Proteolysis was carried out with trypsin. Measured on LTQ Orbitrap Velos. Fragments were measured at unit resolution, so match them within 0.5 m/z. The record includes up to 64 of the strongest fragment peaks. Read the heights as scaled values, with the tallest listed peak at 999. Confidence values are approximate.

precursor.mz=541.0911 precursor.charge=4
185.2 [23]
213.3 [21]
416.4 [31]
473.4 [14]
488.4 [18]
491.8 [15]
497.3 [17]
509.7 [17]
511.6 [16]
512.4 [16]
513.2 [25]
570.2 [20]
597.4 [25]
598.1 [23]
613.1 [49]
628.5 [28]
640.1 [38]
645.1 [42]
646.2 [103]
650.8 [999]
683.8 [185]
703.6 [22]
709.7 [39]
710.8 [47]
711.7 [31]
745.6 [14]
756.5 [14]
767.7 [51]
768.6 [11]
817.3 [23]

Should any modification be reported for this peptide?
No, nothing to report.

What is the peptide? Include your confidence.
IVIENKPKKELIQVLIQR
Confidence: 0.99

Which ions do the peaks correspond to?
185.2 = a2; 213.3 = b2; 416.4 = y3; 613.1 = y15(3+); 628.5 = y5; 650.8 = y16(3+); 683.8 = y17(3+); 703.6 = b12(2+); 767.7 = b13(2+); 817.3 = b14(2+)